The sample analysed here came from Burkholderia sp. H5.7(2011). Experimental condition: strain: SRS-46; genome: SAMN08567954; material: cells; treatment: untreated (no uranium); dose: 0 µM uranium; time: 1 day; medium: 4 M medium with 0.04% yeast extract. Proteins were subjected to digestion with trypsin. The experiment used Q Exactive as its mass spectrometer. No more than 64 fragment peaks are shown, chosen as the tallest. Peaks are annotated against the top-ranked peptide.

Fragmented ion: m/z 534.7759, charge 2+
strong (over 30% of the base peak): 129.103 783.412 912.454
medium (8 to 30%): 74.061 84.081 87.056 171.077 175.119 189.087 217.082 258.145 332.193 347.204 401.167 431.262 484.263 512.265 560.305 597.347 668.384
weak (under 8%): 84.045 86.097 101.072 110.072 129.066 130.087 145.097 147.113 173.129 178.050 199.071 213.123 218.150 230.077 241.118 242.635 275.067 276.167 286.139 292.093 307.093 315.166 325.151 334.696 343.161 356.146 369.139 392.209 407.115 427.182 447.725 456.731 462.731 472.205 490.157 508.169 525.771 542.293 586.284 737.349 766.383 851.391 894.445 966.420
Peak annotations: 175.119 = y1; 276.167 = y2; 347.204 = y3; 484.263 = y4; 242.635 = y4(2+); 597.347 = y5; 668.384 = y6; 334.696 = y6(2+); 783.412 = y7; 392.209 = y7(2+); 912.454 = y8; 456.731 = y8(2+); 286.139 = b2; 401.167 = b3; 472.205 = b4; 766.383 = y7-NH3; 129.103 = a1; 258.145 = a2; 525.771 = p-H2O(2+); 74.061 = immonium T; 84.045 = immonium E-H2O; 86.097 = immonium L/I; 110.072 = immonium H
Ranked matches:
#1 [+57.0215]-VEDALHATR (0.80)
Neutral mass: 1067.537 Da